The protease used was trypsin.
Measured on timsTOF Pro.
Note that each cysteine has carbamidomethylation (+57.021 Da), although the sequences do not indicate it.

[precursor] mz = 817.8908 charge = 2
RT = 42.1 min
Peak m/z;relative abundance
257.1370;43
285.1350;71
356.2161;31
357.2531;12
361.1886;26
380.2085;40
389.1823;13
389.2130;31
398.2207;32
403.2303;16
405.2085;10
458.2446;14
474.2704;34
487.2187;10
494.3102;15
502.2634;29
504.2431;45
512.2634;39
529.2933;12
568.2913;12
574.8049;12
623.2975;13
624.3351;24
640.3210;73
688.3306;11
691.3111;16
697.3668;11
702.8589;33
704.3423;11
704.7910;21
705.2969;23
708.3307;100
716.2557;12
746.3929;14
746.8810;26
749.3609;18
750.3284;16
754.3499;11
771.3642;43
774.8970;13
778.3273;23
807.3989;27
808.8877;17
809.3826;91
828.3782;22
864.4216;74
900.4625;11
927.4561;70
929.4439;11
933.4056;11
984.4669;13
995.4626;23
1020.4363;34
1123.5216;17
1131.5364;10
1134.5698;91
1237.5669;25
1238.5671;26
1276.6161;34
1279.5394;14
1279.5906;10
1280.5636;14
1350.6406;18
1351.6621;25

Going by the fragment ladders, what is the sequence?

Precursor: m/z 817.8908; charge: 2+; neutral mass: 1633.767 Da.

From the C-terminus, the y series, with water plus one proton (19.018) as its origin:
y ion 389.2130: +370.1952 = unidentified residues
y ion 504.2431: +115.0301 = D
y ion 708.3307: +204.0876 = perhaps F + G (order unknown)
y ion 807.3989: +99.0682 = V
y ion 864.4216: +57.0227 = G
y ion 995.4626: +131.0410 = M
y ion 1123.5216: +128.0590 = Q
y ion 1237.5669: +114.0453 = N
y ion 1350.6406: +113.0737 = L/I
MH+ - last y ion: 284.13 = perhaps F + H (order unknown)

The b series goes from the N-terminus, and its starting value is a proton (1.007):
b2 285.1350: +284.1277 = perhaps F + H (order unknown)
b3 398.2207: +113.0857 = L/I
b4 512.2634: +114.0427 = N
b5 640.3210: +128.0576 = Q
b6 771.3642: +131.0432 = M
b7 828.3782: +57.0140 = G
b8 927.4561: +99.0779 = V
b9 984.4669: +57.0108 = G
b10 1131.5364: +147.0695 = F

What the steps support is <284.1277>LNQMGVGFD<370.1952>; they leave the rest open. L is written for L/I.

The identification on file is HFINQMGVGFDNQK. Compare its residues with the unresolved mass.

HF weighs 284.127, for the gap of 284.1277.
NQK weighs 370.196, for the gap of 370.1952.
Its calculated mass is 1633.767 Da, and the precursor gives 1633.767.

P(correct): 0.99
Interpreted peaks: y_3 at 389.2130; y_4 at 504.2431; y_6 at 708.3307; y_7 at 807.3989; y_8 at 864.4216; y_9 at 995.4626; y_10 at 1123.5216; y_11 at 1237.5669; y_12 at 1350.6406; y_13^2 at 749.3609; b_2 at 285.1350; b_3 at 398.2207; b_4 at 512.2634; b_5 at 640.3210; b_6 at 771.3642; b_7 at 828.3782; b_8 at 927.4561; b_9 at 984.4669; b_10 at 1131.5364; y_4-NH3 at 487.2187; y_6-NH3 at 691.3111; b_3-H2O at 380.2085; b_5-NH3 at 623.2975; a_2 at 257.1370; precursor-H2O^2 at 808.8877; precursor-NH3^2 at 809.3826; int(GVGF) at 361.1886; y_11 isotope at 1238.5671